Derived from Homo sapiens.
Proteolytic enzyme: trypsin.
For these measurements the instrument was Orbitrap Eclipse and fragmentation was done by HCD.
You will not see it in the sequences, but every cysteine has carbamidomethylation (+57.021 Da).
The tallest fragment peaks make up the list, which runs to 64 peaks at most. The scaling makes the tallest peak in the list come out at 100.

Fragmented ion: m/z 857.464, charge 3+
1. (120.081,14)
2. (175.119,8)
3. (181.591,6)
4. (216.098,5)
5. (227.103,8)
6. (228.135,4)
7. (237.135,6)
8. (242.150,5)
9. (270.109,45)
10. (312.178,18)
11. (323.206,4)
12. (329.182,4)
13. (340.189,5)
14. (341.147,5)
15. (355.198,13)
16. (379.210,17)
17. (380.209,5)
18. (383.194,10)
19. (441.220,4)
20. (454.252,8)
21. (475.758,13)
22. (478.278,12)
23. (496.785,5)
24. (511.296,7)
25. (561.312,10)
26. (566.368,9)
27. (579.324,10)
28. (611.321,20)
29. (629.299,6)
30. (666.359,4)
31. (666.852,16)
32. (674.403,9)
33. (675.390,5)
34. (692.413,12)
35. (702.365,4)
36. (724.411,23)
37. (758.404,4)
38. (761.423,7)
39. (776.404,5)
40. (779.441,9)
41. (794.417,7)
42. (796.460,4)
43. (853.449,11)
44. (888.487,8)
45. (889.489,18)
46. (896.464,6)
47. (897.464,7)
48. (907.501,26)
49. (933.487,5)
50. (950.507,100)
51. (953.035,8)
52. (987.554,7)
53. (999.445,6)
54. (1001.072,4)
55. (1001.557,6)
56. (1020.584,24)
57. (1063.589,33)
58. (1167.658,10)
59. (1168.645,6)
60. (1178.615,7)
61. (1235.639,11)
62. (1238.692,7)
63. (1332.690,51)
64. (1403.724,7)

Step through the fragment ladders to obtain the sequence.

The precursor m/z of 857.464 at charge 3+ translates to a neutral mass of 2569.370 Da.

With water plus a proton (19.018) as the starting point, the y ladder from the C-terminus reads:
y1 175.119: +156.101 = R
y2 312.178: +137.059 = H
y3 441.220: +129.042 = E
y5 611.321: +170.101 = possibly A + V, or G + L/I (order not shown)
y6 724.411: +113.090 = L/I
y7 853.449: +129.038 = E
y8 950.507: +97.058 = P
y9 1063.589: +113.082 = L/I
y10 1178.615: +115.026 = D
y11 1235.639: +57.024 = G
y12 1332.690: +97.051 = P
y13 1403.724: +71.034 = A
Gap from the last y ion to MH+: 1166.65 = a gap, not read here

b series, read from the N-terminus, beginning at a proton (1.007):
b2 242.150: +241.143 = possibly L/I + Q (order not shown)
b3 379.210: +137.060 = H
b4 478.278: +99.068 = V
b5 579.324: +101.046 = T
b6 692.413: +113.089 = L/I
b7 779.441: +87.028 = S
b8 907.501: +128.060 = Q
b9 1020.584: +113.083 = L/I
b10 1167.658: +147.074 = F
b11 1238.692: +71.034 = A

These steps get as far as [gap 241.143]HVTLSQLFAPGDLPEL[gap 170.101]EHR, leaving the gaps open. Any L could be I.

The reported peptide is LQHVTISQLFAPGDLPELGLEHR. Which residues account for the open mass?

The gap of 241.143 is LQ, calculated 241.143.
The gap of 170.101 is GL, calculated 170.106.
The peptide's calculated mass is 2569.365 Da.

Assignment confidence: confident, 99%
Fragment assignments: 120.081 immonium F; 175.119 y(1); 216.098 int SQ; 227.103 int PE; 237.135 int HV; 242.150 b(2); 270.109 int PGD; 312.178 y(2); 329.182 int ISQ; 340.189 int LPE; 341.147 int APGD; 379.210 b(3); 383.194 int PGDL; 441.220 y(3); 454.252 b(8)^2; 475.758 y(8)^2; 478.278 b(4); 561.312 b(5)-H2O; 579.324 b(5); 611.321 y(5); 666.852 y(12)^2; 674.403 b(6)-H2O; 675.390 b(6)-NH3; 692.413 b(6); 702.365 y(13)^2; 724.411 y(6); 761.423 b(7)-H2O; 779.441 b(7); 853.449 y(7); 889.489 b(8)-H2O; 896.464 y(16)^2; 907.501 b(8); 933.487 y(8)-NH3; 950.507 y(8); 1020.584 b(9); 1063.589 y(9); 1167.658 b(10); 1178.615 y(10); 1235.639 y(11); 1238.692 b(11); 1332.690 y(12); 1403.724 y(13)